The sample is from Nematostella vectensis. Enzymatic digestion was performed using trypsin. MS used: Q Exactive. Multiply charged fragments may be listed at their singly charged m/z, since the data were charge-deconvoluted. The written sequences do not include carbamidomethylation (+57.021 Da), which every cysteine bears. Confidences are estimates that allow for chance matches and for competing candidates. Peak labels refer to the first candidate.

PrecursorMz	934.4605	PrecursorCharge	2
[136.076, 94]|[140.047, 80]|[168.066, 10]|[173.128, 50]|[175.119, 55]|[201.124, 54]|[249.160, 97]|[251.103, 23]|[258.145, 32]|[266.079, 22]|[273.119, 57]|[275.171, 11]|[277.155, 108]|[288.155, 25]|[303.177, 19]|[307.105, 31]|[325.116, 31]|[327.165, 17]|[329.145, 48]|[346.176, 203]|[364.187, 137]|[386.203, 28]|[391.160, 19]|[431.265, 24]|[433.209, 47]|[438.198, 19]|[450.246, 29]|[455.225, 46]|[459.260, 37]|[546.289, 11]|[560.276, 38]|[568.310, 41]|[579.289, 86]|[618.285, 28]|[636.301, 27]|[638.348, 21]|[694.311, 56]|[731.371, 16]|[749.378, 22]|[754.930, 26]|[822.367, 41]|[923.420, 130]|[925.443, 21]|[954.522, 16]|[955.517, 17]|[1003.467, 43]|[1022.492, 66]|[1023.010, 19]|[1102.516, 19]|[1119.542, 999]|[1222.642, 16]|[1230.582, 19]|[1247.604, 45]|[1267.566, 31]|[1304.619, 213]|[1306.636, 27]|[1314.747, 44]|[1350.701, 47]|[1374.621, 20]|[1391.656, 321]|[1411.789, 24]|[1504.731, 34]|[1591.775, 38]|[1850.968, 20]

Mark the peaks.
136.076 Imm-Y; 173.128 int SI-CO; 175.119 y1+; 201.124 int SI; 249.160 a2+; 251.103 int YS; 258.145 int ISG; 273.119 int SGQ; 277.155 b2+; 288.155 int SIS; 303.177 y2+; 346.176 b3-H2O+; 364.187 b3+; 386.203 int ISGQ; 450.246 y3+; 459.260 b4-H2O+; 546.289 b5-H2O+; 560.276 y9++; 579.289 y4+; 694.311 y5+; 731.371 b7-H2O+; 749.378 b7+; 822.367 y6+; 923.420 y7+; 1022.492 y8+; 1102.516 y9-NH3+; 1119.542 y9+; 1230.582 y10-NH3+; 1247.604 y10+; 1304.619 y11+; 1374.621 y12-NH3+; 1391.656 y12+; 1504.731 y13+; 1591.775 y14+

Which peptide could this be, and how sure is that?
IYSISGQPVTQDEFQR
Estimated probability: 99%

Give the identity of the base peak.
m/z 1119.542 is y9+: the last 9 residues (PVTQDEFQR), charge 1+.